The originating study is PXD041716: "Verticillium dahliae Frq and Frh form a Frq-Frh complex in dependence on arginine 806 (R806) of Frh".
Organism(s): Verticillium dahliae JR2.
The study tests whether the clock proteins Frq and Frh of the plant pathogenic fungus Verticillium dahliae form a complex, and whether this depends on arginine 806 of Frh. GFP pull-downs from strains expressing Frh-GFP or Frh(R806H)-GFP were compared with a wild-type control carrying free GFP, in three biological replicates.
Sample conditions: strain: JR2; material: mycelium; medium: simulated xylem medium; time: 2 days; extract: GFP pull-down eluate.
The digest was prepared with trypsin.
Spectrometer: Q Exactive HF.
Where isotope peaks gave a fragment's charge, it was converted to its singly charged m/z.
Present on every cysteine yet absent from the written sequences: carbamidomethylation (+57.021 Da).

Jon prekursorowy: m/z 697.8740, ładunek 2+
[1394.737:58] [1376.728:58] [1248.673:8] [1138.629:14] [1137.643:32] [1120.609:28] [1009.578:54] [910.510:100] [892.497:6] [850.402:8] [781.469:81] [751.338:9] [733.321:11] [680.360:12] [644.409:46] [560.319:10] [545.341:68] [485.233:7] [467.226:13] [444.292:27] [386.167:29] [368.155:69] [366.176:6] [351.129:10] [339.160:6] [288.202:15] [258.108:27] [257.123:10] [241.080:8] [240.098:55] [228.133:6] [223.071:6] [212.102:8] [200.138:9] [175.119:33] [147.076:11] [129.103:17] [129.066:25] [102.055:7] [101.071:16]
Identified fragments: 101.071 imm(Q), 102.055 a1, 175.119 y1, 200.138 int QV-28, 228.133 int QV, 240.098 b2-18, 241.080 b2-17, 257.123 int QQ, 258.108 b2, 288.202 y2, 366.176 int VEH, 368.155 b3-18, 386.167 b3, 444.292 y4, 467.226 b4-18, 485.233 b4, 545.341 y5, 560.319 y10-18(2+), 644.409 y6, 733.321 b6-18, 751.338 b6, 781.469 y7, 850.402 b7, 892.497 y8-18, 910.510 y8, 1009.578 y9, 1120.609 y10-17, 1137.643 y10, 1248.673 y11-17, 1394.737 precursor
Peptide: EQQVEHVTGVLR (confident, 99%)
PTMs: none
Formula: C59H99N19O20